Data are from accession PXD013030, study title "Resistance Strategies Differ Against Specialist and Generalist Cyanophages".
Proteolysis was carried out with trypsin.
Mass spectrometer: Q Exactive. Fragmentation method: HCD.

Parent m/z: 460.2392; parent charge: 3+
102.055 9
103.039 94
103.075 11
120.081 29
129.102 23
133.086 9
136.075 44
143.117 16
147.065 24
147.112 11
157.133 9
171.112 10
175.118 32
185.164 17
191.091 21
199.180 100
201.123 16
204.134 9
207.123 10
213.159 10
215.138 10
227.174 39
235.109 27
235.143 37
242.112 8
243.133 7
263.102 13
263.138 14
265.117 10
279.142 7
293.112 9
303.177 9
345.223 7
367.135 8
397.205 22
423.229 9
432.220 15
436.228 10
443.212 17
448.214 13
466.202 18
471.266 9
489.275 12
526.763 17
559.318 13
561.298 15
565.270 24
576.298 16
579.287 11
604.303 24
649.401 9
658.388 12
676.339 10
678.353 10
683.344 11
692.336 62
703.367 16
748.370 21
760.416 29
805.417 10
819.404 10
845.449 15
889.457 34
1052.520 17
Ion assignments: y1 = 175.12, y6 = 604.30, y11^2 = 576.30, b4 = 436.23, imm E = 102.06
Sequence: (cam)-GLHAPELADSVGR
How sure: very low
Also possible: GLH(cam)APELADSVGR - very low
Positional isomers that this scan does not fully resolve.
Precursor neutral mass: 1377.696 Da